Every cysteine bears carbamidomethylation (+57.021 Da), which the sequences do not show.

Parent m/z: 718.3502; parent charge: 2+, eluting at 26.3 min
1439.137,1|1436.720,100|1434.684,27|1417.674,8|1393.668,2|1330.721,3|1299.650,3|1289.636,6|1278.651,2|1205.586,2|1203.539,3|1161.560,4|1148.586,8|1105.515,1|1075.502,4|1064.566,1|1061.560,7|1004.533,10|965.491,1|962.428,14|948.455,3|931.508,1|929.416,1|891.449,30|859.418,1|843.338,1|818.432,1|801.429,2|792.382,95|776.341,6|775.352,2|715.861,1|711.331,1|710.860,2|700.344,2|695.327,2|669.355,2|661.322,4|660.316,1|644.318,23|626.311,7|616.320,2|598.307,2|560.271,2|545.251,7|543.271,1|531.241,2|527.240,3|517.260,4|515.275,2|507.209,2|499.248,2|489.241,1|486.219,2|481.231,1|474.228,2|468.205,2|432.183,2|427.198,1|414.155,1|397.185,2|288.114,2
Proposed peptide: TGESGLVPEEYVR
Confidence in the match: 99%
Modified residues: none | Elemental formula: C62H98N16O23 | Error: -9.2 ppm | Backbone bonds with an ion: 6 of 12 | Species: Periconia digitata
Marked peaks:
288.114  b3
414.155  b5-H2O
517.260  a6
527.240  b6-H2O
545.251  b6
616.320  a7
626.311  b7-H2O
644.318  b7
695.327  y5
775.352  y6-NH3
792.382  y6
891.449  y7
1004.533  y8
1061.560  y9
1148.586  y10

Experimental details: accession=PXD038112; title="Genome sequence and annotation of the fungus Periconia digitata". The analysed material came from Periconia digitata. Experimental condition: strain: Y3 (CNCM I-4278); material: mycelium. For digestion, trypsin was used. Analysis was carried out on timsTOF Pro.